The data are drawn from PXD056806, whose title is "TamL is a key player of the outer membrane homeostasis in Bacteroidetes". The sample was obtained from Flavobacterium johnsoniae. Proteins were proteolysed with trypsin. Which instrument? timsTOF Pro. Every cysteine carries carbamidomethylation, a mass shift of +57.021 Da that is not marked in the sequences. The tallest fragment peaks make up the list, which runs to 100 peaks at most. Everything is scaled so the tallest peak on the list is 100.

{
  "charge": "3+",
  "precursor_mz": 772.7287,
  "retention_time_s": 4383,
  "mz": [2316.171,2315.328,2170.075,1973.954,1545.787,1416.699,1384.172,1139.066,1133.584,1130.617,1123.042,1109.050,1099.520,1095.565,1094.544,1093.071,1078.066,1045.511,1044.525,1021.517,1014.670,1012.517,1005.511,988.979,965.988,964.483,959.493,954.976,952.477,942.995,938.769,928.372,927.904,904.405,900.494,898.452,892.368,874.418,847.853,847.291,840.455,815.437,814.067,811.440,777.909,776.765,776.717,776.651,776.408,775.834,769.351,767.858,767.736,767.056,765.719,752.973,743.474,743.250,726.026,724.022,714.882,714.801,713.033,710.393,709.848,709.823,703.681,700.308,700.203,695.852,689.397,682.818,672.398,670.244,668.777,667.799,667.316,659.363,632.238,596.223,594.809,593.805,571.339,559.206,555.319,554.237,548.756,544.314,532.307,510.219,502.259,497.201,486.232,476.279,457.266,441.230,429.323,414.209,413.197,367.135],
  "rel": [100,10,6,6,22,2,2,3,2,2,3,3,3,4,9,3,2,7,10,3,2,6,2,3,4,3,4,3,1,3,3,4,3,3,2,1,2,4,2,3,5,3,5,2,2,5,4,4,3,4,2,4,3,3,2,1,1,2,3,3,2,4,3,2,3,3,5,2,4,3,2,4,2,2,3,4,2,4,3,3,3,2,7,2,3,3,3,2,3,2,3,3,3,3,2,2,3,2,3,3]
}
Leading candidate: KTIIDTVETEMQSHNISLEK - 90%
Formula: C98H166N26O36S
Precursor error: -1.6 ppm
Explained intensity: 35%
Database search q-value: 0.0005
Protein match: Cytochrome b561 (SAMN05444388_12512, A0A1M5W963)
Location: 41-60
Species: Flavobacterium johnsoniae
Fragment ions:
- 2316.171: p
- 1094.544: y19^2
- 571.339: b5
- 1973.954: y17
- 2170.075: b19
- 1012.517: b18-17^2
- 840.455: y7
- 767.056: p-17^3
- 964.483: b17^2
- 476.279: y4
- 672.398: b6
- 900.494: b8
- 593.805: y10^2
- 1416.699: y12